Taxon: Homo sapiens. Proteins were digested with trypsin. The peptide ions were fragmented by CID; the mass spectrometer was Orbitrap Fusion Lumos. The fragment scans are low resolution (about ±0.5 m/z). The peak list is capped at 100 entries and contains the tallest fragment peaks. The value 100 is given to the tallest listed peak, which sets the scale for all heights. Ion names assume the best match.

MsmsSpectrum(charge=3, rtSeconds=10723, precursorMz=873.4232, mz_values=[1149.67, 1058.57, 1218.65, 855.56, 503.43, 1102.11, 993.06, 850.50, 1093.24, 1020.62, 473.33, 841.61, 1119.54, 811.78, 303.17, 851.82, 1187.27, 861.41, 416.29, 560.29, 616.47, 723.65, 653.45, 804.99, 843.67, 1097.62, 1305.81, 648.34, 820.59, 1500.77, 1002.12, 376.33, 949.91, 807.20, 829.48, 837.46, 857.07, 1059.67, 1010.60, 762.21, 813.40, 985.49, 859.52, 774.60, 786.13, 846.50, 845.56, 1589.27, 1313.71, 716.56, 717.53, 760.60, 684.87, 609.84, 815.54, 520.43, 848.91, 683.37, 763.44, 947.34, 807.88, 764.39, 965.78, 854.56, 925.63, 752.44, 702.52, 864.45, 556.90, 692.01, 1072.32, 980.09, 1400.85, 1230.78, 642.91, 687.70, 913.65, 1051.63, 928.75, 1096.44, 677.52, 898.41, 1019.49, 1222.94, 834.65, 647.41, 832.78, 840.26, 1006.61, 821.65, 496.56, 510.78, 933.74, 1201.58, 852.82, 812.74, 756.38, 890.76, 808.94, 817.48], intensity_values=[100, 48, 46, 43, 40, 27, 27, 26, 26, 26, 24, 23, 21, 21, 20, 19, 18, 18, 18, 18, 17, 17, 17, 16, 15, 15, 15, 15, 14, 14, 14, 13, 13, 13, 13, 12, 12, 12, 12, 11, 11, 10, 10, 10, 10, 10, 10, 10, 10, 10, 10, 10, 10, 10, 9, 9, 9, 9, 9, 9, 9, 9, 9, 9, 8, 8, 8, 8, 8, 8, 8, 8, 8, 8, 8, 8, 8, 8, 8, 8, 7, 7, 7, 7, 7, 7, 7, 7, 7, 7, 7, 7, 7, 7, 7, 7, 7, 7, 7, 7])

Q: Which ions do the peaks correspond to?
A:
303.17 y3 +GAR
416.29 y4 +I
503.43 y5 +S
616.47 y6 +L
763.44 y7 +F
850.50 y8 +S
1010.60 y9 +C[Carbamidomethyl]
1097.62 y10 +S
1313.71 y12 +SE
648.34 b4
1020.62 b7 +EGW
510.78 b7^2+
1119.54 b8 +V
1218.65 b9 +V
1305.81 b10 +S
804.99 b13^2+ +SES
1002.12 b16^2+ +C[Carbamidomethyl]SF
1058.57 b17^2+ +L
1102.11 b18^2+ +S
1187.27 b20^2+ +IG
752.44 b12-18^2+
993.06 b16-18^2+
1149.67 b19-18^2+

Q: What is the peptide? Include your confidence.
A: [TMT6plex]-TSETEGWVVSSESC[Carbamidomethyl]SFLSIGAR (99%)

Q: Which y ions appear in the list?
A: y3, y4, y5, y6, y7, y8, y9, y10 and y12.